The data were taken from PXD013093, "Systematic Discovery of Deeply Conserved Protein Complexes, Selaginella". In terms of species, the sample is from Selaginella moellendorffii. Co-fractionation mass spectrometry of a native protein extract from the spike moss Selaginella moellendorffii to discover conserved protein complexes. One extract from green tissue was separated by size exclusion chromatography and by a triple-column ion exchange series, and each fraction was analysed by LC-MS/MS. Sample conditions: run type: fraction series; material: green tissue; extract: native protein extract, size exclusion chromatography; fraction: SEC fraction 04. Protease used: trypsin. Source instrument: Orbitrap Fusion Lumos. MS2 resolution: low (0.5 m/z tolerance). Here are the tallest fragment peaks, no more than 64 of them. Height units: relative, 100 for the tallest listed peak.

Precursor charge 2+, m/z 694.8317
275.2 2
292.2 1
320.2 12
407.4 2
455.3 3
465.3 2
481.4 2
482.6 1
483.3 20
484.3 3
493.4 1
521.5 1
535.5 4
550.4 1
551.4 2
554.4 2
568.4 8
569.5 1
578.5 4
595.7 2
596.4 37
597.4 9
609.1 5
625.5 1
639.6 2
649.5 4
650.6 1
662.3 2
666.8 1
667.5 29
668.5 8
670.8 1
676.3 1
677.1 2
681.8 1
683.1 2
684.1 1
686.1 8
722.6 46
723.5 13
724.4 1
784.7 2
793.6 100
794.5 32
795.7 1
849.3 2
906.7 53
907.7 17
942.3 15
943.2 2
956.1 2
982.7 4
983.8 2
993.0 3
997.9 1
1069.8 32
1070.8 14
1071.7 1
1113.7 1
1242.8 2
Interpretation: DGFYIAPAFMEK
Probability correct: 0.99
Modifications: none; Molecular formula: C66H93N13O18S; Precursor error: +0.4 ppm; Residues whose order the peaks leave open: D1-G2, P7-F9, M10-E11
Assignments:
b3 320.2
a4 455.3
b4 483.3
b4 13C 484.3
y9²⁺ 535.5
a5 568.4
b5-H2O 578.5
b5 596.4
b5 13C 597.4
y10²⁺ 609.1
a6 639.6
b6-H2O 649.5
b6-H2O 13C 650.6
b6 667.5
b6 13C 668.5
parent-H2O²⁺ 686.1
y6 722.6
y6 13C 723.5
y7 793.6
y7 13C 794.5
y8 906.7
y8 13C 907.7
b9 982.7
b9 13C 983.8
y9 1069.8
y9 13C 1070.8
b11 1242.8